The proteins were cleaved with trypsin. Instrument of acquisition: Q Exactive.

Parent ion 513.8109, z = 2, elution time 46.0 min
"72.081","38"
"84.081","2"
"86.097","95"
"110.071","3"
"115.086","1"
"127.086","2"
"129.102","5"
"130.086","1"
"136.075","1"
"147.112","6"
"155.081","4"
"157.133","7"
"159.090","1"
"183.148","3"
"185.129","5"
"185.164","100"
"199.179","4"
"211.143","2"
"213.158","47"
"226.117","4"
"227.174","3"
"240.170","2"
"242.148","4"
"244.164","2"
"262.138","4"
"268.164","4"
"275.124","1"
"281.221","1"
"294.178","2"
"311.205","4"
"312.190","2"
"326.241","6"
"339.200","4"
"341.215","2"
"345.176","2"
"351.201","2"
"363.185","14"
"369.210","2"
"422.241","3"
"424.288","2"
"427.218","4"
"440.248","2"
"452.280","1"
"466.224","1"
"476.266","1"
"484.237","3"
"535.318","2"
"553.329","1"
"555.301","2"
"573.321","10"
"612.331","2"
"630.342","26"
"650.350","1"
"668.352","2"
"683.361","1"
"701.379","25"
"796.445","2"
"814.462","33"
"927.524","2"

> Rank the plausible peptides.
VILAGPLTDK [99%]

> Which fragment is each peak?
72.081: V immonium, 84.081: K-NH3 immonium, 86.097: L/I immonium, 127.086: int(GP-CO), 129.102: y1-H2O+, 130.086: y1-NH3+, 147.112: y1+, 155.081: int(GP), 157.133: int(LA-CO), 183.148: int(PL-CO), 185.129: int(LA), 185.164: a2+, 199.179: int(IL-CO), 211.143: int(PL), 213.158: b2+, 226.117: int(AGP), 227.174: int(IL), 242.148: int(LAG), 262.138: y2+, 268.164: int(GPL), 294.178: int(PLT-H2O), 312.190: int(PLT), 326.241: b3+, 339.200: int(LAGP), 345.176: y3-H2O+, 363.185: y3+, 369.210: int(GPLT), 427.218: int(PLTD), 476.266: y4+, 573.321: y5+, 612.331: y6-H2O+, 630.342: y6+, 701.379: y7+, 796.445: y8-H2O+, 814.462: y8+

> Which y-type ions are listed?
y1, y2, y3, y4, y5, y6, y7 and y8.

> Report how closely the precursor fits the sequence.
The calculated m/z is 513.8133, so the error is -4.7 ppm.

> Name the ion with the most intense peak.
At m/z 185.164: a2+, corresponding to the first 2 residues (VI), charge 1+, minus CO.